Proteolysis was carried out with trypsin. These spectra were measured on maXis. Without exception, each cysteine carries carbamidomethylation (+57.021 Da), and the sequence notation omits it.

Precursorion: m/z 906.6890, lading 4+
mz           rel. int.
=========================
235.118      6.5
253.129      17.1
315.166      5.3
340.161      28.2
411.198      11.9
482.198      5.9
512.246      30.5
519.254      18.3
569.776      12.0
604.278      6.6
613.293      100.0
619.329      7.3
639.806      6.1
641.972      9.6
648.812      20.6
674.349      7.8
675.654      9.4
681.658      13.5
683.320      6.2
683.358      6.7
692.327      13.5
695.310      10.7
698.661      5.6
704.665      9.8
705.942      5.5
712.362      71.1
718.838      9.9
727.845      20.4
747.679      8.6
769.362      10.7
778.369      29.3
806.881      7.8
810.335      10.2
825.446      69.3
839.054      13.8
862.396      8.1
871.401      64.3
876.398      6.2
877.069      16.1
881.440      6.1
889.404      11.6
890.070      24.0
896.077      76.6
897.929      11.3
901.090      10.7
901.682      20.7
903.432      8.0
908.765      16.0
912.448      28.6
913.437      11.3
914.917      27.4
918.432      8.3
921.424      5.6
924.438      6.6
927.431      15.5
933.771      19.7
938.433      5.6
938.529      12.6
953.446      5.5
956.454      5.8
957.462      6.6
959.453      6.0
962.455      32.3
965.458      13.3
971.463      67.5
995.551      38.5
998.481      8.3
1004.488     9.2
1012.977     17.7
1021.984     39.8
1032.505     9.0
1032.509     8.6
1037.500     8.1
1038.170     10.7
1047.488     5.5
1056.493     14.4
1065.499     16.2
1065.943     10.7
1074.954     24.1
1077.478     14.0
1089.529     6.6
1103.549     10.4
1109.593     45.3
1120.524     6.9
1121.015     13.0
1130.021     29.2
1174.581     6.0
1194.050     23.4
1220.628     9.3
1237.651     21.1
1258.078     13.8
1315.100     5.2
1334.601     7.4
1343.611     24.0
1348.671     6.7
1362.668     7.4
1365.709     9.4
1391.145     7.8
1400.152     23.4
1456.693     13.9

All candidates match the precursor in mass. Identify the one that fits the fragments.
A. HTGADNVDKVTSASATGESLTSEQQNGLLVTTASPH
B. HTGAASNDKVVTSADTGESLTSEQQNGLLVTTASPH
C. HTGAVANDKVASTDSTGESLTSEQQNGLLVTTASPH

A. Matched b and y ions per candidate: 45 for A, 37 for B and 37 for C.

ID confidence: confident, 99%
Fragment annotation: 235.118: y(2)-H2O; 253.129: y(2); 340.161: y(3); 411.198: y(4); 482.198: b(5); 512.246: y(5); 519.254: b(10)(2+); 569.776: b(11)(2+); 613.293: y(6); 619.329: y(12)(2+); 639.806: b(13)-H2O(2+); 648.812: b(13)(2+); 674.349: y(13)-H2O(2+); 681.658: b(21)(3+); 683.320: b(14)-H2O(2+); 683.358: y(13)(2+); 692.327: b(14)(2+); 695.310: b(7); 712.362: y(7); 718.838: b(15)-H2O(2+); 727.845: b(15)(2+); 769.362: b(16)-H2O(2+); 778.369: b(16)(2+); 806.881: b(17)(2+); 810.335: b(8); 825.446: y(8); 839.054: b(25)(3+); 862.396: b(18)-H2O(2+); 871.401: b(18)(2+); 877.069: b(26)(3+); 896.077: b(27)(3+); 914.917: b(19)(2+); 933.771: b(28)(3+); 938.433: b(9); 938.529: y(9); 962.455: b(20)-H2O(2+); 971.463: b(20)(2+); 995.551: y(10); 1004.488: b(30)(3+); 1012.977: b(21)-H2O(2+); 1021.984: b(21)(2+); 1037.500: b(10); 1038.170: b(31)(3+); 1056.493: b(22)-H2O(2+); 1065.499: b(22)(2+); 1109.593: y(11); 1121.015: b(23)-H2O(2+); 1130.021: b(23)(2+); 1194.050: b(24)(2+); 1220.628: y(12)-NH3; 1237.651: y(12); 1258.078: b(25)(2+); 1315.100: b(26)(2+); 1334.601: b(27)-H2O(2+); 1343.611: b(27)(2+); 1365.709: y(13); 1391.145: b(28)-H2O(2+); 1400.152: b(28)(2+); 1456.693: b(29)(2+)